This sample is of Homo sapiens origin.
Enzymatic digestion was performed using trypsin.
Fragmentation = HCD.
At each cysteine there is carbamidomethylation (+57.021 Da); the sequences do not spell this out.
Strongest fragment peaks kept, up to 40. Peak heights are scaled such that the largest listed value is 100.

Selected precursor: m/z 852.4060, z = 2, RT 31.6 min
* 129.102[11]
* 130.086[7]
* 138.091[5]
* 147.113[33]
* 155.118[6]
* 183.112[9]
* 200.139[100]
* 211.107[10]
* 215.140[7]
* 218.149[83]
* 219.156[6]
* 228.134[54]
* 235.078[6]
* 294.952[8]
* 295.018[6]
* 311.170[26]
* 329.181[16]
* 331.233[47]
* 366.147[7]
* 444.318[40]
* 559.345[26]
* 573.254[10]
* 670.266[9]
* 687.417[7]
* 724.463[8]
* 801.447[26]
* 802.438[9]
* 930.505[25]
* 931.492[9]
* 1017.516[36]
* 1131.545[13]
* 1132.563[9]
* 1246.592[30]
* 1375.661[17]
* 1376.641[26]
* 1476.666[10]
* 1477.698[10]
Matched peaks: 129.102 is y1-H2O; 130.086 is y1-NH3; 147.113 is y1; 200.139 is a2; 211.107 is b2-NH3; 215.140 is int LT; 218.149 is y2; 228.134 is b2; 311.170 is b3-H2O; 329.181 is b3; 331.233 is y3; 444.318 is y4; 559.345 is y5; 573.254 is b5; 670.266 is b6-NH3; 801.447 is y7; 1017.516 is y9; 1246.592 is y11; 1476.666 is y13
Call: NLTEDNSQ(+0.98)NQDLIAK (confidence 80%); NLTEDNSQNQ(+0.98)DLIAK (confidence 10%); NLTEDNSQN(+0.98)QDLIAK (confidence 5%)
The fragments leave the site open.
Source protein: Ataxin-10 (ATXN10, Q9UBB4)
Organism: Homo sapiens
Measured neutral mass: 1702.797 Da